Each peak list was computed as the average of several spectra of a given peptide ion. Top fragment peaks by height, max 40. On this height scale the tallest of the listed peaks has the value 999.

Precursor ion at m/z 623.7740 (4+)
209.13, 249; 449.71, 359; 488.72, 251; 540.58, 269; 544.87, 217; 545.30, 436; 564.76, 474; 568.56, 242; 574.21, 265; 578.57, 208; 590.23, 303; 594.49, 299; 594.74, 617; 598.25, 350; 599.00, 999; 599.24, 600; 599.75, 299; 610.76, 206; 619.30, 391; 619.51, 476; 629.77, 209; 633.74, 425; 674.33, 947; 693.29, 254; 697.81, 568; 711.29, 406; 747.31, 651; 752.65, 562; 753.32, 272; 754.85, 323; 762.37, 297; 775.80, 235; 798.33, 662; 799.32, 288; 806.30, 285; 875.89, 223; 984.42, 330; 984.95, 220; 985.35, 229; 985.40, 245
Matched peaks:
- y19++++, 599.00
- y5, 674.33
- y19+++, 798.33
- y19++++ M+1, 599.24
- y11++, 697.81
- y18+++, 752.65
- precursor-NH3++++, 619.51
- y9++, 564.76
- y4, 545.30
- y7++, 449.71
- a2, 209.13
- b8, 985.35
- y14++, 875.89
Leading candidate: VHC[+57.0215]ESEDQLHETEHSEEQLR 0.90
Modifications: carbamidomethylation on C3; Molecular formula: C100H154N32O41S; Calculated monoisotopic mass: 2491.0670 Da; Intensity explained: 45%; Bond coverage: 9 of 19

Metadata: In terms of species, the sample is from Zea mays. Fragmentation was carried out by CID.